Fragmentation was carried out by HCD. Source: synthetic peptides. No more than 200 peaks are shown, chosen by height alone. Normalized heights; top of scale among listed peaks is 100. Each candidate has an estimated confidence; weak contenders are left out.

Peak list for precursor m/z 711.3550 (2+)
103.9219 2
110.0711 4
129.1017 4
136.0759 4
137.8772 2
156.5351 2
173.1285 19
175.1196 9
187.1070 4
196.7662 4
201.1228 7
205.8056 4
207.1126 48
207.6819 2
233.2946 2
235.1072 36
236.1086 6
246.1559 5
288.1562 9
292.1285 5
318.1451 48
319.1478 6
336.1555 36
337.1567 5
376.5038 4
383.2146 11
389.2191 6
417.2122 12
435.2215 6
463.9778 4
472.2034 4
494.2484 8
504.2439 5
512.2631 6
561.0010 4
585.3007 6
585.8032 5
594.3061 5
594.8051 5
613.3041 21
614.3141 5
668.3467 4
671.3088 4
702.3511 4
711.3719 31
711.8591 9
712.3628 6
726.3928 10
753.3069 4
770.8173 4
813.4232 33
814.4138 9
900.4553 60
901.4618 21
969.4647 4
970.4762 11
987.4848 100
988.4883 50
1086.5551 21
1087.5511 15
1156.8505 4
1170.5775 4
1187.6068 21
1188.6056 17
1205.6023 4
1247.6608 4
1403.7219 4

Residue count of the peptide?
Peptide length = 13 residues.

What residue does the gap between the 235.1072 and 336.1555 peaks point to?
A difference of 101.0483 is observed; it matches threonine (T), residue mass 101.0477.

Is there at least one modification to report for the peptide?
No modifications to list.

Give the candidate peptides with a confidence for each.
SFTVSSSLTEHAR [0.99]

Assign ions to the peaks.
175.12 is y1, 246.16 is y2, 383.21 is y3, 512.26 is y4, 613.30 is y5, 726.39 is y6, 813.42 is y7, 900.46 is y8, 987.48 is y9, 494.25 is y9++, 1086.56 is y10, 1187.61 is y11, 594.31 is y11++, 235.11 is b2, 336.16 is b3, 435.22 is b4, 969.46 is y9-H2O, 970.48 is y9-NH3, 1170.58 is y11-NH3, 585.30 is y11-H2O++, 318.15 is b3-H2O, 417.21 is b4-H2O, 504.24 is b5-H2O, 207.11 is a2, 702.35 is precursor-H2O++, 173.13 is internal TV-CO, 187.11 is internal VS, 201.12 is internal TV, 288.16 is internal TVS, 110.07 is Imm-H, 236.11 is b2 isotope, 319.15 is b3-H2O isotope, 337.16 is b3 isotope, 585.80 is y11-H2O++ isotope, 594.81 is y11++ isotope, 901.46 is y8 isotope, 988.49 is y9 isotope, 1087.55 is y10 isotope, 1188.61 is y11 isotope

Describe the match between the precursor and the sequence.
Expected m/z 711.3546; deviation +0.6 ppm.

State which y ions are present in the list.
y1, y2, y3, y4, y5, y6, y7, y8, y9, y10 and y11.

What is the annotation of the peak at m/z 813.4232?
m/z 813.4232 is identified as y7, representing the last 7 residues (SLTEHAR), charge 1+.

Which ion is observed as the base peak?
That's y9 at m/z 987.4848, in other words the last 9 residues (SSSLTEHAR), charge 1+.